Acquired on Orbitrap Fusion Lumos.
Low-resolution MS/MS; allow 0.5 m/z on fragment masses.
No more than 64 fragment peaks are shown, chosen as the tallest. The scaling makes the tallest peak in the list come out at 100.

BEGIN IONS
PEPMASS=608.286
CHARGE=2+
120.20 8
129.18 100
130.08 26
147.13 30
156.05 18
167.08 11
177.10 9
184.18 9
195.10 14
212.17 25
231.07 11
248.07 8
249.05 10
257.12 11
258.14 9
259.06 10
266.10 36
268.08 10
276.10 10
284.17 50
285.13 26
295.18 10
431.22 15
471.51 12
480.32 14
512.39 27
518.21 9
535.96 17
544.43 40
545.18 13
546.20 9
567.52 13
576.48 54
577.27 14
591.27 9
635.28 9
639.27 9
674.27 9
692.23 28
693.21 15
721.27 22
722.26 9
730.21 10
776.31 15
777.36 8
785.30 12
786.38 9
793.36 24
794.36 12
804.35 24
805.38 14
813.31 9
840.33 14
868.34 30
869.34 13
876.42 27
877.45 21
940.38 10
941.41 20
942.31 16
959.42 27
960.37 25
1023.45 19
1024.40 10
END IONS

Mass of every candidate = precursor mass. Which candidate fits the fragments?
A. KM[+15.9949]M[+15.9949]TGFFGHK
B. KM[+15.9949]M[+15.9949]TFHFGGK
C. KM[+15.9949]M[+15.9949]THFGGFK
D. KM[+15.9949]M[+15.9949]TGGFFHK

Pick D, KM[+15.9949]M[+15.9949]TGGFFHK. b and y ions with a match: 8 for A, 7 for B, 6 for C and 10 for D.

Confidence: 0.99
Identified fragments:
mz,ion
129.18,y(1)-18
284.17,y(2)
544.43,y(9)(2+)
266.10,y(2)-18
147.13,y(1)
692.23,y(6)
793.36,y(7)
431.22,y(3)
693.21,y(6) isotope
776.31,y(7)-17
794.36,y(7) isotope
785.30,b(7)
276.10,b(2)
940.38,y(8)
259.06,b(2)-17
635.28,y(5)
777.36,y(7)-17 isotope
120.20,imm(F)
248.07,a(2)